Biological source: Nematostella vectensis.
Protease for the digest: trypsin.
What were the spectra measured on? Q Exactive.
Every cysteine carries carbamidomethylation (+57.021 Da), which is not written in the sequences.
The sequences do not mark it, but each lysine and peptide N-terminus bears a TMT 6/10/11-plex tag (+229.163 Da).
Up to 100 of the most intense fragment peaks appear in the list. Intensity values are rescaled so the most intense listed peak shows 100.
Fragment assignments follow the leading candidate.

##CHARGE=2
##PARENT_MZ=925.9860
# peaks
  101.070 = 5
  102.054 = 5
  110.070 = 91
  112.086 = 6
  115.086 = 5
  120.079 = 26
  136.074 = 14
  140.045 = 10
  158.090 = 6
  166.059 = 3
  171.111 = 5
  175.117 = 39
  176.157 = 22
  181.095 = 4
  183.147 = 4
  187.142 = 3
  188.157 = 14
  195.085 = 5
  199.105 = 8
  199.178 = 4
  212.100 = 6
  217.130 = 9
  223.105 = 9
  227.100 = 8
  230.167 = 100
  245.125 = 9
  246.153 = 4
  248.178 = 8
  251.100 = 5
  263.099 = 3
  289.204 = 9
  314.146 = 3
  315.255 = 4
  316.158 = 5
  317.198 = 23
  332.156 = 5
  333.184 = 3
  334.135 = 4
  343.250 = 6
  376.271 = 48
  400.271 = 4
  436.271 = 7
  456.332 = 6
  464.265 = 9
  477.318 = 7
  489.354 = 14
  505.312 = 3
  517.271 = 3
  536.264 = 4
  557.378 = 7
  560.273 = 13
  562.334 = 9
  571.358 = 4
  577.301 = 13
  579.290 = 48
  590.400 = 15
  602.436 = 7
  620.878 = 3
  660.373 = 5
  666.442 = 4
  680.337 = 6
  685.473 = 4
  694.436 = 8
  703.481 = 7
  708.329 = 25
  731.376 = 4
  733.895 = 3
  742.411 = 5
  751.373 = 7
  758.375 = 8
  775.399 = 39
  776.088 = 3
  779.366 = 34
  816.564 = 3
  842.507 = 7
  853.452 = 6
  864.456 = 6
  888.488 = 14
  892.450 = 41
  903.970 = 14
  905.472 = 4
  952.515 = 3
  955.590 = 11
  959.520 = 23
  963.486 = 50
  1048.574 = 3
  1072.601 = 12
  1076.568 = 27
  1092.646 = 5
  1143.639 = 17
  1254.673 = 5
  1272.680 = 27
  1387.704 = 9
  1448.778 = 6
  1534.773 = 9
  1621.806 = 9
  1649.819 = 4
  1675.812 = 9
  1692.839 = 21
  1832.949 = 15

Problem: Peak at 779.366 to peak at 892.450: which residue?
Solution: Here the gap is 113.084, a match for leucine or isoleucine (L/I) with its residue mass of 113.084.

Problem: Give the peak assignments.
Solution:
230.17,cleaved tag
963.49,b7
579.29,b3
892.45,b6
775.40,y7
175.12,y1
779.37,b5
1076.57,b8
1272.68,y12
120.08,Imm-F
708.33,b4
317.20,b1
959.52,y9
1143.64,y11
888.49,y8
560.27,y5-NH3
577.30,y5
1072.60,y10
464.27,b2
217.13,internal-PF-CO
1387.70,y13
1534.77,y14
245.13,internal-PF
289.20,a1
758.38,y7-NH3
199.11,internal-PT
751.37,a5
436.27,a2
680.34,a4
158.09,y1-NH3
864.46,a6
112.09,Imm-R-NH3
102.05,Imm-E
171.11,internal-PT-CO
1254.67,y12-H2O
332.16,internal-PFS
316.16,y3-NH3
181.10,internal-PT-H2O
246.15,y2
263.10,internal-FD
1048.57,a8
333.18,y3
314.15,internal-PFS-H2O

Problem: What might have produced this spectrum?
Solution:
* SFDEALALPTPFSAR (confidence 99%)